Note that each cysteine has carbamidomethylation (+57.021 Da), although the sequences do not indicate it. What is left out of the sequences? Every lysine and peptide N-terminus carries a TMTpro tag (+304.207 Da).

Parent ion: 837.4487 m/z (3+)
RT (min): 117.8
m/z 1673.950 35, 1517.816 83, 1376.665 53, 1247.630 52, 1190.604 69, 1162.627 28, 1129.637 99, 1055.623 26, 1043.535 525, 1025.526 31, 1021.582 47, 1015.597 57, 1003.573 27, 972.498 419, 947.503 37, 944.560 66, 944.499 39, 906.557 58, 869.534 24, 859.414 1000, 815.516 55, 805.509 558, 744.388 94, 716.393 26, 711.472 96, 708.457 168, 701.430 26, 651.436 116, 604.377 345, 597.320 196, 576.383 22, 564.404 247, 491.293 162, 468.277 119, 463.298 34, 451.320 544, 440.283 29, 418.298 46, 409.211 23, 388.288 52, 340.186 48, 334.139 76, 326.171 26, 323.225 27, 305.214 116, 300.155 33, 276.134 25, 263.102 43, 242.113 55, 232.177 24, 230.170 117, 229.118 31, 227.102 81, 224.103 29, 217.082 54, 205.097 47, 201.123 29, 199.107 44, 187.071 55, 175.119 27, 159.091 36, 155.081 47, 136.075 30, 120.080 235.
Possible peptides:
  YEFDLAFGELDTPGSLK	99%
PTMs: only the fixed ones
Source protein: Inositol 1,4,5-trisphosphate receptor-interacting protein (Itprip, Q3TNL8)
Taxon: Mus musculus
Neutral mass: 2509.324 Da
Marked peaks: y(1) = 451.32, y(2) = 564.40, y(3) = 651.44, y(4) = 708.46, y(5) = 805.51, y(6) = 906.56, y(7) = 1021.58, b(1) = 468.28, b(2) = 597.32, b(3) = 744.39, b(4) = 859.41, b(5) = 972.50, b(6) = 1043.54, b(7) = 1190.60, b(8) = 1247.63, b(9) = 1376.67, y(7)-H2O = 1003.57, b(6)-H2O = 1025.53, a(1) = 440.28, a(3) = 716.39, a(5) = 944.50, int(PG) = 155.08, int(GE) = 187.07, int(TP) = 199.11, int(SL) = 201.12, int(FG) = 205.10, int(DT) = 217.08, int(PGS-H2O) = 224.10, int(DL) = 229.12, int(PGS) = 242.11, int(FD) = 263.10, int(AFG) = 276.13, int(DLA) = 300.16, int(FGE) = 334.14, imm(F) = 120.08, imm(Y) = 136.08, intact tag = 305.21

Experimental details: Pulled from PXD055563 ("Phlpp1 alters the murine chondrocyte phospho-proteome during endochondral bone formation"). The sample analysed here came from Mus musculus. Experimental condition: material: chondrocytes; extract: total protein (unenriched); fraction: 03. The protein sample was treated with trypsin for digestion. Note that the instrument was Orbitrap Fusion Lumos.